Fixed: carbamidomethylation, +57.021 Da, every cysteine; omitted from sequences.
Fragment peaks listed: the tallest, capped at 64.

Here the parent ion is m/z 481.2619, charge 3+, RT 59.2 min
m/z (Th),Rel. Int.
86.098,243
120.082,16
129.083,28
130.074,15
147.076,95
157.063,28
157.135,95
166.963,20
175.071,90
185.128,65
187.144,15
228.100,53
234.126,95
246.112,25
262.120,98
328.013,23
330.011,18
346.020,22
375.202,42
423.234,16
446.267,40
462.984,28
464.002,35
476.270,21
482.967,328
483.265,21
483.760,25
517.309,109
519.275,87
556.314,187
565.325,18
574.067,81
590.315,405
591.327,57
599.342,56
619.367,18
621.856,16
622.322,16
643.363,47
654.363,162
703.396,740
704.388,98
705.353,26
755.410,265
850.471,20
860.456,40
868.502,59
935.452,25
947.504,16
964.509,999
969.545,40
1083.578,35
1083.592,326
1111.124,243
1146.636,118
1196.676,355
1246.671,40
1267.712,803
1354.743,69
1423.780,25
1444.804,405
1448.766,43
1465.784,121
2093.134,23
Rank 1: SSALNTLTHASLAR [high]
Elemental formula: C60H104N20O21; Intensity explained: 38%; Bond coverage: 10 of 13; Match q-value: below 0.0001; Source protein: Probable GTP-binding protein EngB (engB, Q3KKA7); Position in protein: 45-58; Observed mass: 1440.764 Da; Residues whose order the peaks leave open: S11-R14
Assignments: {"446.267": "y4", "517.309": "y5", "654.363": "y6", "755.410": "y7", "868.502": "y8", "969.545": "y9", "1083.592": "y10", "1196.676": "y11", "1267.712": "y12", "1354.743": "y13", "175.071": "b2", "246.112": "b3", "476.270": "y9-H2O++", "157.063": "b2-H2O", "228.100": "b3-H2O", "147.076": "a2", "157.135": "internal AL-CO", "185.128": "internal AL", "423.234": "internal LTHA", "86.098": "Imm-L/I"}

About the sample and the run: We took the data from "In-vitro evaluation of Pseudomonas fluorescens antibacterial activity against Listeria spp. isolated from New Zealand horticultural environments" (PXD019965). Sample: Pseudomonas fluorescens. Experimental condition: material: cells; medium: BHI broth; time: 24 h growth; extract: whole-cell lysate, tryptic digest. The proteins underwent trypsin digestion. Instrument of acquisition: TripleTOF 6600.